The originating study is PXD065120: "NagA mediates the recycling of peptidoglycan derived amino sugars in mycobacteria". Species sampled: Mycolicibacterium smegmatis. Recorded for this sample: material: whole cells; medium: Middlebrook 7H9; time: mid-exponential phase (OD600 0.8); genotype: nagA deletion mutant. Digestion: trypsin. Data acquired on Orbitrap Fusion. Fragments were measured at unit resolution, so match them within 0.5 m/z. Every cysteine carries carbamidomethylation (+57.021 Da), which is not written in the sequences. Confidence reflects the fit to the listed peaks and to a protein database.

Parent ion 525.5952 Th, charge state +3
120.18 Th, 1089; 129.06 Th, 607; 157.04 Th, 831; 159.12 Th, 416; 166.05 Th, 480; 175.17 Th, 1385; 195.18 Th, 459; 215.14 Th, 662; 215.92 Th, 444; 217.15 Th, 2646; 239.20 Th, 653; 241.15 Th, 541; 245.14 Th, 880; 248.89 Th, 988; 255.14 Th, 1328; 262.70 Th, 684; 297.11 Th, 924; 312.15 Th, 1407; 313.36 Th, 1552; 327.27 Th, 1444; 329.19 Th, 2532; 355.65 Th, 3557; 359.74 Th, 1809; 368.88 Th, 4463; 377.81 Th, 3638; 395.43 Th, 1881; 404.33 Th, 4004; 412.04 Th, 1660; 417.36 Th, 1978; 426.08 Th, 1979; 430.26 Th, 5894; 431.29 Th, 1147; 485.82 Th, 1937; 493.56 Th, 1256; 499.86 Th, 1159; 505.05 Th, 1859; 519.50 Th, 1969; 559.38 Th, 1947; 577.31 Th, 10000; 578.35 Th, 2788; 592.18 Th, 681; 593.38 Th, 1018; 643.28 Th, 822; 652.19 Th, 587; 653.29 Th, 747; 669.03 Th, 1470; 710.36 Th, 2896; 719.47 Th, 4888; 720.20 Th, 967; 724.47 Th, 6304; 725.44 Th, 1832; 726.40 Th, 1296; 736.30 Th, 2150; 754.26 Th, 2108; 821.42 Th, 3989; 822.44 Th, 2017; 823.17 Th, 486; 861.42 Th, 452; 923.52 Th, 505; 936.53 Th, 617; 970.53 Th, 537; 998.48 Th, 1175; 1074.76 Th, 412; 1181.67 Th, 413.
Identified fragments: 175.17 -> y1 +R | 329.19 -> y3 +GP | 430.26 -> y4 +T | 577.31 -> y5 +F | 724.47 -> y6 +F | 821.42 -> y7 +P | 669.03 -> y11^2 | 719.47 -> y12^2 +T | 239.20 -> b2 +HT | 262.70 -> b4^2 +RE | 653.29 -> b5 +E | 327.27 -> b5^2 | 754.26 -> b6 +T | 377.81 -> b6^2 | 426.08 -> b7^2 +P | 998.48 -> b8 +F | 499.86 -> b8^2 | 652.19 -> b11^2 +FTG | 157.04 -> y1-H2O | 255.14 -> y2-NH3 | 312.15 -> y3-NH3 | 559.38 -> y5-H2O | 710.36 -> y12-H2O^2 | 736.30 -> b6-H2O | 368.88 -> b6-H2O^2 | 417.36 -> b7-H2O^2 | 643.28 -> b11-H2O^2 | 431.29 -> y4 13C | 578.35 -> y5 13C | 725.44 -> y6 13C | 822.44 -> y7 13C
Top hit: HTREETPFFTGPR
Chance of being right: 99%
Competing matches: none close
Mods: none
Formula: C70H103N21O21
Calculated monoisotopic mass: 1573.7637 Da
Mass error: +0.0 ppm
Cleavages seen: 11 of 12
Neutral mass: 1573.764 Da